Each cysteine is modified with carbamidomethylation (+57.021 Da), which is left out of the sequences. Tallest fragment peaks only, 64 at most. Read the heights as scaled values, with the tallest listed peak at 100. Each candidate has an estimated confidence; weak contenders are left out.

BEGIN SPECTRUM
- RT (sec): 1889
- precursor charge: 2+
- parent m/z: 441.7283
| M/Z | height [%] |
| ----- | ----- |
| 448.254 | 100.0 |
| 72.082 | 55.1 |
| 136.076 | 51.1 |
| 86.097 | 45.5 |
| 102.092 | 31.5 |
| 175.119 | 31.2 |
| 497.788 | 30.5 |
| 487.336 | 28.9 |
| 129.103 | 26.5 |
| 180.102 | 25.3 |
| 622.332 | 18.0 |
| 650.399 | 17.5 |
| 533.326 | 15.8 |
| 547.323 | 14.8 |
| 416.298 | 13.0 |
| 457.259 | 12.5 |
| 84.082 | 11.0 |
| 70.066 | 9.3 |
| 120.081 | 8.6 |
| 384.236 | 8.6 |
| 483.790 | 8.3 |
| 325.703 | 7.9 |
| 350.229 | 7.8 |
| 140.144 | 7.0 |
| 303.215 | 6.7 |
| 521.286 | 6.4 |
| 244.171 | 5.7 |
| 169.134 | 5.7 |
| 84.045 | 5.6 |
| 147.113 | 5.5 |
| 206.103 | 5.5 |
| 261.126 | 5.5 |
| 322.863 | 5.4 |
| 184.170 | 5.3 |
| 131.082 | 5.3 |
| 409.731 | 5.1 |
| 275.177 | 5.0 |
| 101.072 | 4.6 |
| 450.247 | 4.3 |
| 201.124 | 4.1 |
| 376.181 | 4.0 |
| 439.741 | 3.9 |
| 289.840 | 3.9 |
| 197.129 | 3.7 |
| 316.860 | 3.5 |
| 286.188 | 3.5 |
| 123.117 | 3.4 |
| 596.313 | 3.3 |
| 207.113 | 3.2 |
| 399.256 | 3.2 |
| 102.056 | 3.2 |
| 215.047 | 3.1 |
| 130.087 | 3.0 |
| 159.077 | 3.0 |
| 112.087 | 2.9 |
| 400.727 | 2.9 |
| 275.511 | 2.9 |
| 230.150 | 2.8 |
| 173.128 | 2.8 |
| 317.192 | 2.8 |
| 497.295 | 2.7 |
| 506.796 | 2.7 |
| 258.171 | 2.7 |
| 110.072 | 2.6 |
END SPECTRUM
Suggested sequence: LM[+15.9949]TAFQR
Estimated confidence: confident, 99%
Mods: oxidation on M2
Elemental formula: C38H63N11O11S
Calculated mass: 881.4429 Da
Precursor error: -1.0 ppm
Bonds covered: 4 of 6
Species: Ectocarpus siliculosus
Precursor neutral mass: 881.442 Da
Annotation:
m/z 84.045: Imm-Q-17
m/z 86.097: Imm-L/I
m/z 101.072: Imm-Q
m/z 112.087: Imm-R-17
m/z 120.081: Imm-F
m/z 175.119: y1
m/z 197.129: b2-64
m/z 261.126: b2
m/z 376.181: y6-18(2+)
m/z 409.731: precursor-64(2+)
m/z 450.247: y3
m/z 521.286: y4
m/z 622.332: y5

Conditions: Source species: Ectocarpus siliculosus. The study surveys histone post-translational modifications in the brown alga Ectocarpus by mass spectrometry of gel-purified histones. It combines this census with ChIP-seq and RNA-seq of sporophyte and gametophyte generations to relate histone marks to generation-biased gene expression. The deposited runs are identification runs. Conditions of this sample: strain: Ec32; material: histones from isolated nuclei; extract: acid-extracted histones, SDS-PAGE gel band, protease digest. Digest: trypsin. For these measurements the instrument was Q Exactive HF-X and fragmentation was done by HCD.